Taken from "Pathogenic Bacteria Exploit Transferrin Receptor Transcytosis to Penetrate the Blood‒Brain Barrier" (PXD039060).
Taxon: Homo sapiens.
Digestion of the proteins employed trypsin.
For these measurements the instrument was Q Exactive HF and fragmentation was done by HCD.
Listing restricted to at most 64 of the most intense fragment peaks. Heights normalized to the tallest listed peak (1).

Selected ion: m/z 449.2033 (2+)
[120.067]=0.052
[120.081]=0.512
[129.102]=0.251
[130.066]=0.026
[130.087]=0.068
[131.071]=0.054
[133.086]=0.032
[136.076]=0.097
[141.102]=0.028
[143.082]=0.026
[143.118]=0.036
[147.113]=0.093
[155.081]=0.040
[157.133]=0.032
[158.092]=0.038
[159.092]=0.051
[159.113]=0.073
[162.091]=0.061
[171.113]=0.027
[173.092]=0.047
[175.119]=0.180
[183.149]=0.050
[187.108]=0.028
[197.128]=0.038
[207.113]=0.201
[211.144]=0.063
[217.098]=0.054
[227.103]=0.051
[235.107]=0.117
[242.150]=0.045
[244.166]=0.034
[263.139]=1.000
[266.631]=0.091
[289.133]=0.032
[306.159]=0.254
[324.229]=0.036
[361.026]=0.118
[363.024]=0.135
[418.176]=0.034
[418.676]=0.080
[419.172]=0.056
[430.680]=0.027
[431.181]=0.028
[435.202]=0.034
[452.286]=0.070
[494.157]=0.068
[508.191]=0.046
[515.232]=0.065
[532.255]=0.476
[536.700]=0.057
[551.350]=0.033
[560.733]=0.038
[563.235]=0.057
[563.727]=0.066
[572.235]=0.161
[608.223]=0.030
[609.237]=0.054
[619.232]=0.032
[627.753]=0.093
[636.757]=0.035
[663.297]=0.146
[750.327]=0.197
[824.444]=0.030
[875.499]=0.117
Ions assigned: {"120.081": "imm F", "532.255": "y4", "306.159": "y2", "207.113": "a2", "750.327": "y6", "175.119": "y1", "663.297": "y5", "235.107": "b2", "266.631": "y4++", "515.232": "y4-NH3", "217.098": "b2-H2O", "158.092": "y1-NH3", "435.202": "y3", "418.176": "y3-NH3", "289.133": "y2-NH3"}
Best match: FSMPEMR
Posterior probability: 99%
Calculated mass: 896.3884 Da; Explained intensity: 39%; Bonds covered: 6 of 6; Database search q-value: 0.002; Neutral mass: 896.392 Da; Cleavage: one end was not made by the enzyme